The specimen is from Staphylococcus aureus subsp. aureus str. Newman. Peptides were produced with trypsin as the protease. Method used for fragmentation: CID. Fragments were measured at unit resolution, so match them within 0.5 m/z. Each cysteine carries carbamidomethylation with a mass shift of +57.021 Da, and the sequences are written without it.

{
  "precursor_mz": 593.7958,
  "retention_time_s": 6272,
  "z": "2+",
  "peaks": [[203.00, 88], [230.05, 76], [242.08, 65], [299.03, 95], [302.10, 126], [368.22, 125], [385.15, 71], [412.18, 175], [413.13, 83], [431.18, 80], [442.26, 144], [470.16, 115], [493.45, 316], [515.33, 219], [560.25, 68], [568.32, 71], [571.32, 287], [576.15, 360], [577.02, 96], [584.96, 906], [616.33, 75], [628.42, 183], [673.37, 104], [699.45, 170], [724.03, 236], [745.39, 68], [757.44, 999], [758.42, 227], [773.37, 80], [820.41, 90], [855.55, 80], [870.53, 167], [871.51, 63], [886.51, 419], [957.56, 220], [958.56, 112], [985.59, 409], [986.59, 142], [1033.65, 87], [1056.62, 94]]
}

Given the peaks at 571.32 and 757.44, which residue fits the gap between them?
A difference of 186.12 is observed; it matches tryptophan (W), residue mass 186.08.

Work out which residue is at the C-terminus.
Lysine, symbol K.

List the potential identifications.
DNSLWESLSK[+8.0142]
Posterior probability: 99%

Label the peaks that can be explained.
ion	m/z
y2	242.08
y4	442.26
y5	571.32
y6	757.44
y7	870.53
y8	957.56
b2	230.05
b5	616.33
b6	745.39
b3-H2O	299.03
b4-H2O	412.18
precursor-H2O²⁺	584.96
y6 isotope	758.42
y7 isotope	871.51
y8 isotope	958.56